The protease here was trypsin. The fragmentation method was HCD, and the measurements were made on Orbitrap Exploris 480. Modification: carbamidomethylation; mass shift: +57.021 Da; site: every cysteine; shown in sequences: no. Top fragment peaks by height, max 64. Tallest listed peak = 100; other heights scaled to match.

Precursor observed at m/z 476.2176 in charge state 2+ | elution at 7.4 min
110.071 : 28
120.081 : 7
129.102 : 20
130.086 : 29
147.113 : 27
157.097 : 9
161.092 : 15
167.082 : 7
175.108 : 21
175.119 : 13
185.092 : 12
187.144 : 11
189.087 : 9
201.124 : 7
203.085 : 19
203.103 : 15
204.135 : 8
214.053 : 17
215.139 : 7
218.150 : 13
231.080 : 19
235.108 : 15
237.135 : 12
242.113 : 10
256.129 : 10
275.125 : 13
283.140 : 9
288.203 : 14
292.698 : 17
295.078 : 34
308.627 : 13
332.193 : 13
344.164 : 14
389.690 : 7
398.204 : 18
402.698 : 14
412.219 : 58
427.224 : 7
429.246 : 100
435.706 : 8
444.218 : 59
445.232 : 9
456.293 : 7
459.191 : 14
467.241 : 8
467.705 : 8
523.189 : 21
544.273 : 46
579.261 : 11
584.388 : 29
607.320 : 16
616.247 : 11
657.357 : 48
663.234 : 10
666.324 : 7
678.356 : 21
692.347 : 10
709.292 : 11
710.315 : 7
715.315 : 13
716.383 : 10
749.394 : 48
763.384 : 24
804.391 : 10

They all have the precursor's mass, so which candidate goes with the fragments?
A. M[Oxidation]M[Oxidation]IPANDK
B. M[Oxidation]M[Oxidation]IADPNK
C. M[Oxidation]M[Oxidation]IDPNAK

It's C: M[Oxidation]M[Oxidation]IDPNAK. Matches (b and y ions) = 6 for A, 6 for B and 10 for C.

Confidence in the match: high
Peak identities:
129.102  y1-H2O+
130.086  y1-NH3+
147.113  y1+
201.124  y2-NH3+
218.150  y2+
231.080  b2-CH4SO+
283.140  int. PNA
295.078  b2+
332.193  y3+
344.164  b3-CH4SO+
402.698  y7++
412.219  y4-NH3+
429.246  y4+
444.218  parent-CH4SO++
459.191  b4-CH4SO+
467.705  parent-NH3++
523.189  b4+
544.273  y5+
657.357  y6+
804.391  y7+